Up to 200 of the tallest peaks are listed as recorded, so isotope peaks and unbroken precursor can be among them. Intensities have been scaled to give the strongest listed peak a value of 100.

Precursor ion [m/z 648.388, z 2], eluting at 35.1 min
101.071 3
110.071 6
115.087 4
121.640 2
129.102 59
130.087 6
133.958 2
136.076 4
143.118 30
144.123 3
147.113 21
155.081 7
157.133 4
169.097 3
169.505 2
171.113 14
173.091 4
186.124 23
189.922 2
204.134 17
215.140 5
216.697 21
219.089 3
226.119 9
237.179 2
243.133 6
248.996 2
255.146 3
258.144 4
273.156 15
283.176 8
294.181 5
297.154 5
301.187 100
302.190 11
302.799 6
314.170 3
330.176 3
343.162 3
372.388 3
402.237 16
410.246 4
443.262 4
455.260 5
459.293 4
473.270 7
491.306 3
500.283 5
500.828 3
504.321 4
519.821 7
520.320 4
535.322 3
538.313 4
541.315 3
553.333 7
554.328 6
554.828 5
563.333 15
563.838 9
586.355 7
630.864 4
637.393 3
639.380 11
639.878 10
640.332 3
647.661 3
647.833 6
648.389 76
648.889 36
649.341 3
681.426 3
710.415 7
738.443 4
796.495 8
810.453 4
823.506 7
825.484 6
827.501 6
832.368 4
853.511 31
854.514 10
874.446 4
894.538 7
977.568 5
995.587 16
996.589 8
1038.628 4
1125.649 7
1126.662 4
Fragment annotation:
- y1, 147.113
- y2, 204.134
- y3, 301.187
- y4, 402.237
- y5, 473.270
- y6, 586.355
- y8, 796.495
- y9, 853.511
- y10 2+, 491.306
- y11, 1038.628
- y11 2+, 519.821
- y12, 1125.649
- y12 2+, 563.333
- b2, 171.113
- b3, 258.144
- b5, 443.262
- b6, 500.283
- b8, 710.415
- b9, 823.506
- b10, 894.538
- b11, 995.587
- y1-H2O, 129.102
- y1-NH3, 130.087
- y2-H2O, 186.124
- y3-H2O, 283.176
- y5-H2O, 455.260
- y7-H2O, 681.426
- y12-H2O 2+, 554.328
- b4-H2O, 297.154
- b11-H2O, 977.568
- b12-NH3 2+, 538.313
- a2, 143.118
- precursor-H2O 2+, 639.380
- precursor 2+, 648.389
- internal GP, 155.081
- internal AT, 173.091
- internal SGK-H2O, 255.146
- internal SGK, 273.156
- internal SGKG, 330.176
- a2 13C, 144.123
- y3 13C, 302.190
- y11 2+ 13C, 520.320
- y12-H2O 2+ 13C, 554.828
- y12 2+ 13C, 563.838
- precursor-H2O 2+ 13C, 639.878
- precursor 2+ 13C, 648.889
- y9 13C, 854.514
- b11 13C, 996.589
- y12 13C, 1126.662
Best hit: GISGKGPILATPGK, 99%
Modified residues: none | Chemical formula: C58H102N16O17 | Calculated monoisotopic mass: 1294.7609 Da | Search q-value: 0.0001 | Taxon: Mus musculus | Neutral mass: 1294.761 Da

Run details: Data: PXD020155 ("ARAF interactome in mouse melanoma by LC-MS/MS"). The sample comes from Mus musculus. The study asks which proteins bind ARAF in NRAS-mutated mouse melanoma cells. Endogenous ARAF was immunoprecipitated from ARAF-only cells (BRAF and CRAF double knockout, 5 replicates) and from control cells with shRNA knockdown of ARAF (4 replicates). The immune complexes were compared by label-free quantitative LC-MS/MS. Recorded for this sample: strain: NRAS-mutated mouse melanoma cells; material: cultured melanoma cells; medium: HAM F-12 with 10% fetal bovine serum; extract: anti-ARAF immunoprecipitation, on-bead tryptic digest. Digestion: trypsin. How were the spectra acquired? On Q Exactive HF-X, using HCD.